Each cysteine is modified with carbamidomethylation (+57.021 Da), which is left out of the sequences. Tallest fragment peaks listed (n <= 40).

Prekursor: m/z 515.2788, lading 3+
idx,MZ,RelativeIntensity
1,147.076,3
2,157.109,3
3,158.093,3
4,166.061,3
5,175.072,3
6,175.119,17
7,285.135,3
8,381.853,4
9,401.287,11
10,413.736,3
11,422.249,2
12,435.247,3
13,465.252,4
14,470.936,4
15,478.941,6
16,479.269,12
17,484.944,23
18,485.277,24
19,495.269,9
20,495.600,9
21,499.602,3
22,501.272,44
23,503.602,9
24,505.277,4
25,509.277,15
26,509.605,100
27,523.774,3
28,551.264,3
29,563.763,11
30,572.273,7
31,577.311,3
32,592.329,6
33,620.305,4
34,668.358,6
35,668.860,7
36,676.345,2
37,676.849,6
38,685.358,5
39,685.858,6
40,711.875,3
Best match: SSGARRPRCDLLR
How sure: highly likely
Other possibilities: none in contention
Mods: only the fixed ones | Chemical formula: C61H110N26O19S | Precursor mass error: -1.0 ppm | Bond coverage: 5 of 12 | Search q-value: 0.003 | Specificity: one end was not made by the enzyme | Order taken from the database: G3-R6, P7-R8, C9-D10
Fragment ions: 175.12 y1; 401.29 y3; 676.35 y5; 465.25 y7 2+; 175.07 b2; 572.27 b10 2+; 685.36 b12 2+; 157.11 y1-H2O; 158.09 y1-NH3; 563.76 b10-NH3 2+; 620.31 b11-NH3 2+; 676.85 b12-NH3 2+; 147.08 a2; 509.28 precursor-H2O 3+; 509.61 precursor-NH3 3+; 685.86 b12 2+ isotope

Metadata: Sample organism: Trichoplusia ni. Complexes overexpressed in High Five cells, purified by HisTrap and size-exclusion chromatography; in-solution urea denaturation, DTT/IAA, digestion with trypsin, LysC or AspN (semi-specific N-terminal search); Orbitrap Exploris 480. The sample: strain: High Five cells; material: purified recombinant human UBR4/KCMF1/CALM1 complex with copurified insect proteins; extract: HisTrap affinity and size-exclusion purification. Proteolysis was carried out with Asp-N. Tandem mass spectra were obtained on Orbitrap Exploris 480 by means of HCD fragmentation.